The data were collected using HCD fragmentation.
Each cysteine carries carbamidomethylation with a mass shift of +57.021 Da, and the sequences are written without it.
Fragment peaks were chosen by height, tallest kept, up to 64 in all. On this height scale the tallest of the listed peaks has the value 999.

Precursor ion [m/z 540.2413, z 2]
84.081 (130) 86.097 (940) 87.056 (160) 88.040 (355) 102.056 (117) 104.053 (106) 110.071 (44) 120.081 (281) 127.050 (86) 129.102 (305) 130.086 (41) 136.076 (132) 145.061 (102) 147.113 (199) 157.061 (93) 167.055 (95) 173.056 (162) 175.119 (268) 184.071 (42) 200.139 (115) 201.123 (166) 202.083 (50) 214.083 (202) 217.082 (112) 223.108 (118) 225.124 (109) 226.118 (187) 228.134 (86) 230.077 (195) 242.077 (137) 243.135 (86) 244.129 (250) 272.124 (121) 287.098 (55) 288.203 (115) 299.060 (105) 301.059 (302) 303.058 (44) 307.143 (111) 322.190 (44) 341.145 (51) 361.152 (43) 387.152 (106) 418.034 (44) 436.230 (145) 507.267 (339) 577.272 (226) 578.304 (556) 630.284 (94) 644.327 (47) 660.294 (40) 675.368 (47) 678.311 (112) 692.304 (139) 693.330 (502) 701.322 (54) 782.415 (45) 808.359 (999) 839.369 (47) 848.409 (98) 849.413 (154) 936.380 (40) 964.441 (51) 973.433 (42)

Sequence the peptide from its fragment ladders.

Neutral mass 1078.468 Da (precursor m/z 540.2413, 2+).

The y series goes from the C-terminus, and its starting value is water plus a proton (19.018):
y1 175.119: +156.101 = R
y2 322.190: +147.071 = F
y3 436.230: +114.040 = N
y4 507.267: +71.037 = A
y5 578.304: +71.037 = A
y6 693.330: +115.026 = D
y7 808.359: +115.029 = D
y ion 964.441: +156.082 = a gap that fits R, or G + V (order open)
Last y ion to MH+: 115.03 = maybe D

For the b series, read from the N-terminus and start from a proton (1.007):
b2 173.056: +172.049 = a gap that fits D + G (order open)
b3 272.124: +99.068 = V
b4 387.152: +115.028 = D

From b 173.056, y 964.441 and the neutral mass: 57.01 = G

Partial sequence: [gap 115.03]GVDDAANFR.

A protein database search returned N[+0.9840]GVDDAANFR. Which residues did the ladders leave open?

N[+0.9840] weighs 115.027, for the gap of 115.03.
Peptide mass: 1078.468 Da (calculated).

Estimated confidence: 99%
What each peak is: 808.359 = y7, 578.304 = y5, 693.330 = y6, 88.040 = a1, 507.267 = y4, 120.081 = F immonium, 175.119 = y1, 244.129 = a3, 173.056 = b2, 87.056 = N immonium, 436.230 = y3, 272.124 = b3, 387.152 = b4, 145.061 = a2, 964.441 = y9, 322.190 = y2